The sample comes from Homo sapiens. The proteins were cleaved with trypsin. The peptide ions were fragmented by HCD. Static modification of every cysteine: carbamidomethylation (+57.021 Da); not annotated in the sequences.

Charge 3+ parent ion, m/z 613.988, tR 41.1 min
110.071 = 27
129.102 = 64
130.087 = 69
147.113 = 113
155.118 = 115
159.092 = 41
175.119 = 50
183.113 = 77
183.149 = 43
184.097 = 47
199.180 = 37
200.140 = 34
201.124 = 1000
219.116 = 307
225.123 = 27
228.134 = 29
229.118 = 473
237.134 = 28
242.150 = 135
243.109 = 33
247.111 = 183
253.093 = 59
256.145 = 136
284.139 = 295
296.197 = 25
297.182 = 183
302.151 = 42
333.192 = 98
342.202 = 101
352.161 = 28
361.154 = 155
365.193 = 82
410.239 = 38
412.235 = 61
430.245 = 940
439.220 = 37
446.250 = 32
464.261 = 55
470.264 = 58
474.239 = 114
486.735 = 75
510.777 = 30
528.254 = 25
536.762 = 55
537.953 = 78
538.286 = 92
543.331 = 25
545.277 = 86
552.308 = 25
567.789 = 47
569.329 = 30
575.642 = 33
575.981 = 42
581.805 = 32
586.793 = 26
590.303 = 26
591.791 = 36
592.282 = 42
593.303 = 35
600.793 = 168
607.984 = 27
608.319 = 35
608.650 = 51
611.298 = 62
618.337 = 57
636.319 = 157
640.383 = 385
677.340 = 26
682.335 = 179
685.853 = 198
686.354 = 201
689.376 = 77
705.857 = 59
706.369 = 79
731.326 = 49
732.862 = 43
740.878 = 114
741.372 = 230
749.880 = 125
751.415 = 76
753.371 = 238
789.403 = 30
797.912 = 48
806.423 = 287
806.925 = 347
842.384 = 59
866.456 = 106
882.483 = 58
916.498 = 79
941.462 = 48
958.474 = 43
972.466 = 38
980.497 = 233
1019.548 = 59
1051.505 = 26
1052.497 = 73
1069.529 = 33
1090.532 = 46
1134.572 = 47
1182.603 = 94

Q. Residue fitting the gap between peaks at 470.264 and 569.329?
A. Gap: 99.065 | Match: valine (V) | Residue mass: 99.068

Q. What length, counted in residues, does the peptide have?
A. Peptide length = 15 residues.

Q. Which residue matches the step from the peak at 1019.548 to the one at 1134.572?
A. They sit 115.024 apart, and that matches aspartate (D) (residue mass 115.027).

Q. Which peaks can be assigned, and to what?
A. y1 147.11; y2 333.19; y3 430.25; y4 543.33; y5 640.38; y7 882.48; y8 1019.55; y9 1134.57; y9++ 567.79; y10++ 636.32; y11++ 685.85; y12++ 749.88; y13++ 806.42; y13+++ 537.95; y14+++ 575.64; b2 229.12; b3 342.20; b4 470.26; b5 569.33; b8 958.47; b9++ 536.76; b10++ 600.79; b12++ 705.86; y1-H2O 129.10; y1-NH3 130.09; y3-H2O 412.24; y6-NH3 751.42; y11-NH3++ 677.34; y12-H2O++ 740.88; y12-NH3++ 741.37; y13-NH3++ 797.91; b5-NH3 552.31; b9-NH3++ 528.25; b10-H2O++ 591.79; b10-NH3++ 592.28; a2 201.12; precursor-H2O+++ 607.98; precursor-NH3+++ 608.32; int. QV-CO 200.14; int. QV 228.13; int. VH 237.13; int. LQ 242.15; int. NQ 243.11; int. HD 253.09; int. PW-CO 256.15; int. PW 284.14; int. VHD 352.16; int. QVH 365.19; immonium H 110.07; immonium W 159.09; y13+++ 13C 538.29; y14+++ 13C 575.98; precursor-NH3+++ 13C 608.65; y11++ 13C 686.35; y13++ 13C 806.93

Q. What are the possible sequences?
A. N[+0.9840]LLQVHDHNQPIPWK
Posterior probability: 0.99